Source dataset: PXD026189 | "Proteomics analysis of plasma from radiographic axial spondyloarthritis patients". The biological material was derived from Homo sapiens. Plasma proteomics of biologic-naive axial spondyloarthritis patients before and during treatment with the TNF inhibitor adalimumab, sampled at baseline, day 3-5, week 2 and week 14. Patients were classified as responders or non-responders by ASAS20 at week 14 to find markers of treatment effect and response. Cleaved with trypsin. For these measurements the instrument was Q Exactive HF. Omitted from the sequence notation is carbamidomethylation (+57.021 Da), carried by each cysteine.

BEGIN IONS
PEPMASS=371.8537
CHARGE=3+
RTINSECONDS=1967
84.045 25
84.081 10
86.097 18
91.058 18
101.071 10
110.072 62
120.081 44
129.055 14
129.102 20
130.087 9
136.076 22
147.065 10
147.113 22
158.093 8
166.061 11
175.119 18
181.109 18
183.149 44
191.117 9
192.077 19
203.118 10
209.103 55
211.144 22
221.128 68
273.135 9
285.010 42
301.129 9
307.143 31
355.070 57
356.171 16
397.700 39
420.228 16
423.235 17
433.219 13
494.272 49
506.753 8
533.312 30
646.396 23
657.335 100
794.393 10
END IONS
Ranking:
1) TFAHYATFR (prob. 99%)
Elemental formula: C53H72N14O13
Mass error: -0.9 ppm
Matched intensity: 56%
Source protein: Ficolin-3 (FCN3, O75636)
Residues: 191-199
Assigned peaks: y1 at 175.12, y3 at 423.24, y4 at 494.27, y5 at 657.34, y6 at 794.39, y6²⁺ at 397.70, y7²⁺ at 433.22, y8²⁺ at 506.75, y1-NH3 at 158.09, y3-H2O²⁺ at 203.12, a2 at 221.13, internal AH-CO at 181.11, internal AH at 209.10, internal HY-CO at 273.14, internal HY at 301.13, internal FAH at 356.17, imm. H at 110.07, imm. F at 120.08, imm. Y at 136.08